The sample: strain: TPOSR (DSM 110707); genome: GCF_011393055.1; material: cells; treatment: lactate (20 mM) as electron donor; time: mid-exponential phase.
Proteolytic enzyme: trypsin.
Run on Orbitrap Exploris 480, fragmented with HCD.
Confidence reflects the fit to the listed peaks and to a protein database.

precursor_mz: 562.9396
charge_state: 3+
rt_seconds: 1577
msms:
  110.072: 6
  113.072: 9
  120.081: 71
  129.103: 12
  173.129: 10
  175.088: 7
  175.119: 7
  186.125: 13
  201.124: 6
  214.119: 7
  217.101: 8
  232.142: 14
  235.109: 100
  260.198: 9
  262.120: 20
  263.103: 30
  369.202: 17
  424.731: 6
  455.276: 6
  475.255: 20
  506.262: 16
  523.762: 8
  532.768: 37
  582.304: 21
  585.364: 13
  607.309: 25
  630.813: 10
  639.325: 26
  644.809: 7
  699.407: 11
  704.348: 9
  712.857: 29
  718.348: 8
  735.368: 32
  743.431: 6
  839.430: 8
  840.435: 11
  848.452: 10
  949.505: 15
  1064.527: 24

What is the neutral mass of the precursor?
Using (m/z − 1.00728) × 3, the mass is 1685.797 Da.

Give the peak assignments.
{"110.072": "imm. H", "120.081": "imm. F", "175.119": "y1+", "186.125": "internal NV-CO", "214.119": "internal NV", "232.142": "y2+", "235.109": "a2+", "262.120": "internal FN", "263.103": "b2+", "369.202": "y3+", "424.731": "y7++", "475.255": "y8++", "506.262": "y4+", "523.762": "y9-H2O++", "532.768": "y9++", "582.304": "y10++", "607.309": "y5+", "630.813": "y11-NH3++", "639.325": "y11++", "704.348": "y12-NH3++", "712.857": "y12++", "718.348": "y6-NH3+", "735.368": "y6+", "848.452": "y7+", "949.505": "y8+", "1064.527": "y9+"}

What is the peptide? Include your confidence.
#1 DFFNVDTIQTHHGR [very strong]

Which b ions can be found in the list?
b2.

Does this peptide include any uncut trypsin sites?
No.

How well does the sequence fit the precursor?
The m/z should be 562.9376 in theory, so the error is +3.5 ppm.